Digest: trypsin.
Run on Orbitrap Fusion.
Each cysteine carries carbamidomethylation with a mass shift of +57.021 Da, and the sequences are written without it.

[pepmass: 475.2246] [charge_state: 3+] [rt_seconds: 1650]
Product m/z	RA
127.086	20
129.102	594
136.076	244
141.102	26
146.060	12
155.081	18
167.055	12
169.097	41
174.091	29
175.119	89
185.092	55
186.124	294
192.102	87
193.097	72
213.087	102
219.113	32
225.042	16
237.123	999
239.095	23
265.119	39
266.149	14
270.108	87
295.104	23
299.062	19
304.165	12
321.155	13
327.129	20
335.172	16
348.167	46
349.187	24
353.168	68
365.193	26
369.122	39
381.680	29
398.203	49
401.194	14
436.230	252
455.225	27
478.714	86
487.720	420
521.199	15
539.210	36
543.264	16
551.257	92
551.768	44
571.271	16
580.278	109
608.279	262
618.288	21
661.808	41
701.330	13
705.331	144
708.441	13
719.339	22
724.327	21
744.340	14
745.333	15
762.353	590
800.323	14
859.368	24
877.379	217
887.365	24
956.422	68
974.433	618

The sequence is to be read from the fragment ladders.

The precursor, m/z 475.2246 with charge state 3+, has neutral mass 1422.652 Da.

y series from the C-terminal end, starting value H2O + H+ (19.018):
y1 175.119: +156.101 = R
y2 365.193: +190.074 = W(+3.99)
y3 436.230: +71.037 = A
y4 551.257: +115.027 = D
y5 608.279: +57.022 = G
y6 705.331: +97.052 = P
y7 762.353: +57.022 = G
y8 877.379: +115.026 = D
y9 974.433: +97.054 = P
From: last y ion; to: whole peptide (MH+); difference: 449.23 = a gap (residues unknown)

b series, read from the N-terminus, starting from a proton (1.007):
b2 265.119: +264.112 = a gap, perhaps T + Y
b ion 719.339: +454.220 = a gap (residues unknown)

Given the precursor mass, the b ion at 265.119 and the y ion at 974.433 break bonds that are 185.11 apart: a gap, perhaps G + K

Sequence with mass gaps: [gap 264.112][gap 185.11]PDGPGDAW[Trp->Kynurenin]R.

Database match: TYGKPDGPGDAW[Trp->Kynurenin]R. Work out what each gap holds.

264.112 Da is TY, whose residues add up to 264.111.
185.11 Da is GK, whose residues add up to 185.116.
Whole peptide: calculated 1422.653 Da, measured 1422.652.

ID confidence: very likely, 90%
Explained peaks: [(127.086, "GP-28 internal"), (136.076, "imm. Y"), (155.081, "GP internal"), (175.119, "y1"), (185.092, "PD-28 internal"), (186.124, "GK internal"), (213.087, "PD internal"), (237.123, "a2"), (265.119, "b2"), (270.108, "PDG internal"), (327.129, "DGPG internal"), (348.167, "y2-17"), (349.187, "YGK internal"), (353.168, "y6^2"), (365.193, "y2"), (381.680, "y7^2"), (398.203, "GKPD internal"), (436.230, "y3"), (478.714, "y9-18^2"), (487.720, "y9^2"), (539.210, "PDGPGD internal"), (551.257, "y4"), (551.768, "y10^2"), (571.271, "y11-18^2"), (580.278, "y11^2"), (608.279, "y5"), (661.808, "y12^2"), (701.330, "b7-18"), (705.331, "y6"), (719.339, "b7"), (744.340, "y7-18"), (745.333, "y7-17"), (762.353, "y7"), (859.368, "y8-18"), (877.379, "y8"), (956.422, "y9-18"), (974.433, "y9")]